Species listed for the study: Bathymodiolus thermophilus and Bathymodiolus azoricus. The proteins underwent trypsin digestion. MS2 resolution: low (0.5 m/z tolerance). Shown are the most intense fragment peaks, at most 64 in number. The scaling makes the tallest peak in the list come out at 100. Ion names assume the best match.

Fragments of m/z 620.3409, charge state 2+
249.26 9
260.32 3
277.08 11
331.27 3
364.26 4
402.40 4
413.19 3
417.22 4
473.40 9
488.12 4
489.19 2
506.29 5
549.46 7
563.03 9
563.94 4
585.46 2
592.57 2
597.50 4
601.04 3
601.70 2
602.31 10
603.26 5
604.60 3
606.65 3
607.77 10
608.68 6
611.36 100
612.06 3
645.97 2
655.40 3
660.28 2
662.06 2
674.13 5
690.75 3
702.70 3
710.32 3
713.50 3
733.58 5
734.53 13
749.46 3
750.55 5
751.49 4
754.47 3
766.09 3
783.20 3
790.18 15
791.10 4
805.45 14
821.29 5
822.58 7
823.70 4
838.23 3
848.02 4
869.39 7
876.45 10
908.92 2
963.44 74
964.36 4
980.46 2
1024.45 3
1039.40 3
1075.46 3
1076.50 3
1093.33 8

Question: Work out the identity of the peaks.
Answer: 260.32 (y2 +LK) | 331.27 (y3 +A) | 402.40 (y4 +A) | 549.46 (y5 +F) | 734.53 (y7 +NA) | 805.45 (y8 +A) | 876.45 (y9 +A) | 963.44 (y10 +S) | 277.08 (b2 +IY) | 364.26 (b3 +S) | 506.29 (b5 +AA) | 980.46 (b10) | 473.40 (y10-H2O^2) | 417.22 (b4-H2O) | 488.12 (b5-H2O) | 602.31 (b6-H2O) | 821.29 (b8-NH3) | 1075.46 (b11-H2O) | 249.26 (a2) | 611.36 (parent-H2O^2) | 964.36 (y10 iso1)

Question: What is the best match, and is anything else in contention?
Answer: IYSAANAFAALK
Match confidence: 98%